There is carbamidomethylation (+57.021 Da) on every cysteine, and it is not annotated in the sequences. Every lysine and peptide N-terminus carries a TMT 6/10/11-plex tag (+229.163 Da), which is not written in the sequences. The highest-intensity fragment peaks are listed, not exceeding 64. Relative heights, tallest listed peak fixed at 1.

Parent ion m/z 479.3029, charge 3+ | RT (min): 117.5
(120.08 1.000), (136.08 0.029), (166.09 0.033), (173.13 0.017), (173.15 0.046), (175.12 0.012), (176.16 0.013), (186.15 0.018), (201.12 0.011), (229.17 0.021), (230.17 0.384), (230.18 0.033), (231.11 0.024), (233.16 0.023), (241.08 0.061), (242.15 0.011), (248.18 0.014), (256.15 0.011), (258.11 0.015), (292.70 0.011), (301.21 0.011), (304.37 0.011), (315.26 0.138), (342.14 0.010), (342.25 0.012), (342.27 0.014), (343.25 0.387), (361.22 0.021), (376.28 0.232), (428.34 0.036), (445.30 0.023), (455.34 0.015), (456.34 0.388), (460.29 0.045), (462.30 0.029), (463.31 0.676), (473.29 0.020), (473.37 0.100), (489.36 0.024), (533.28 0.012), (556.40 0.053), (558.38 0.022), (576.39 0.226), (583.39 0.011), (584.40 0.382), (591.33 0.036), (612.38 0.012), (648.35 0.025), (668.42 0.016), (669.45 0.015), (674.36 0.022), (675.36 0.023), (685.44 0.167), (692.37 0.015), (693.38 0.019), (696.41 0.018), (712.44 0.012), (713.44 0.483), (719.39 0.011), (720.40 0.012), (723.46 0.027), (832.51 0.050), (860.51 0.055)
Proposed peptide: IIQEFLSK
Conf.: 0.99
Modified residues: only the fixed ones | Precursor error: +1.2 ppm | Matched intensity: 84% | Bonds covered: 7 of 7 | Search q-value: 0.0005 | Source protein: DNA mismatch repair protein Msh2 (MSH2, P43246) | Order not fixed by the main ion series: none
Fragment matches: 120.08 [imm F], 173.13 [internal-LS-CO], 201.12 [internal-LS], 230.17 [tag ion], 242.15 [internal-IQ], 258.11 [internal-QE], 315.26 [a(1)], 343.25 [b(1)], 376.28 [y(1)], 428.34 [a(2)], 445.30 [y(2)-H2O], 456.34 [b(2)], 463.31 [y(2)], 556.40 [a(3)], 558.38 [y(3)-H2O], 576.39 [y(3)], 584.40 [b(3)], 685.44 [a(4)], 696.41 [b(4)-NH3], 713.44 [b(4)], 723.46 [y(4)], 832.51 [a(5)], 860.51 [b(5)]

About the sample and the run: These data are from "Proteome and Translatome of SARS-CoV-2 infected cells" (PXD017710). Sample from Homo sapiens. Experimental condition: run type: fraction series; material: cells; fraction: 7. Proteolysis: trypsin. How were the spectra acquired? On Q Exactive HF, using HCD.